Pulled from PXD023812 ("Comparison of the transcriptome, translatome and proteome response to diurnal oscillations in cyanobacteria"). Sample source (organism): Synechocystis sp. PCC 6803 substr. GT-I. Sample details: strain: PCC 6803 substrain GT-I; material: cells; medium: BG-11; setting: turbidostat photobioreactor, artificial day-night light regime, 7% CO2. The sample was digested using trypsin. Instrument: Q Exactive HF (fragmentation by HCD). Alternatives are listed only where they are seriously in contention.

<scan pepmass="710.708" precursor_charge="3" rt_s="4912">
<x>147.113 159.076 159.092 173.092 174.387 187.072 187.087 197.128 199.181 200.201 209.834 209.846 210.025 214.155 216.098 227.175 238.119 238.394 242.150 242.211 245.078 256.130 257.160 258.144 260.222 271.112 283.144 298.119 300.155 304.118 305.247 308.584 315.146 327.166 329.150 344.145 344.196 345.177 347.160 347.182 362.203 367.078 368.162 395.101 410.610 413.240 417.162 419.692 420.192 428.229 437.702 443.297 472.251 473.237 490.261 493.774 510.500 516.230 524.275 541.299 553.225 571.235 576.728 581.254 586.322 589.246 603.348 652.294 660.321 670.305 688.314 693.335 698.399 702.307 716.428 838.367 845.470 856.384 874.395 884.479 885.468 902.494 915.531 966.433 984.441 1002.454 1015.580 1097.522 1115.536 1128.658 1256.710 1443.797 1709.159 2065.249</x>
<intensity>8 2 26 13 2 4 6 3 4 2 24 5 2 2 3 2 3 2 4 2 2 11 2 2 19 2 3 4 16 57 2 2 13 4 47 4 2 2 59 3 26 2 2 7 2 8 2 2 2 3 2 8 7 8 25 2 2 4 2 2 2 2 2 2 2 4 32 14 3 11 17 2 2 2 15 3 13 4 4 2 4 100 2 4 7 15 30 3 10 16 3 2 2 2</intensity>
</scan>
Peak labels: y1 = 147.113 | internal AD-28 = 159.076 | Imm-W = 159.092 | b2 = 173.092 | internal AD = 187.072 | internal LL-28 = 199.181 | internal QL-28 = 214.155 | internal QS = 216.098 | internal LL = 227.175 | internal QL = 242.150 | internal DE = 245.078 | b3-18 = 256.130 | y2-18 = 257.160 | y2-17 = 258.144 | internal LGE = 300.155 | internal WQ = 315.146 | b4-18 = 327.166 | internal DEV = 344.145 | y3-18 = 344.196 | b4 = 345.177 | y3 = 362.203 | internal LLGE = 413.240 | internal TADE = 417.162 | internal WQL = 428.229 | y4-18 = 472.251 | y4-17 = 473.237 | y4 = 490.261 | b6-18 = 571.235 | y5-17 = 586.322 | b6 = 589.246 | y5 = 603.348 | a7 = 660.321 | b7-18 = 670.305 | b7 = 688.314 | y6 = 716.428 | y7 = 845.470 | b8-18 = 856.384 | b8 = 874.395 | y8-18 = 884.479 | y8-17 = 885.468 | y8 = 902.494 | b9-18 = 984.441 | b9 = 1002.454 | y9 = 1015.580 | b10-18 = 1097.522 | b10 = 1115.536 | y10 = 1128.658 | y11 = 1256.710
Match: ATTADEVWQLLGELIQSQK
Posterior probability: 99%
Next best: none in contention
Modifications: none; Elemental formula: C94H152N24O32; Calculated mass: 2129.1004 Da; Bond coverage: 14 of 18; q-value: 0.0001; Protein match: Slr0634 protein (slr0634, Q55711); Position in protein: 2-20; Taxon: Synechocystis sp.; Neutral mass: 2129.102 Da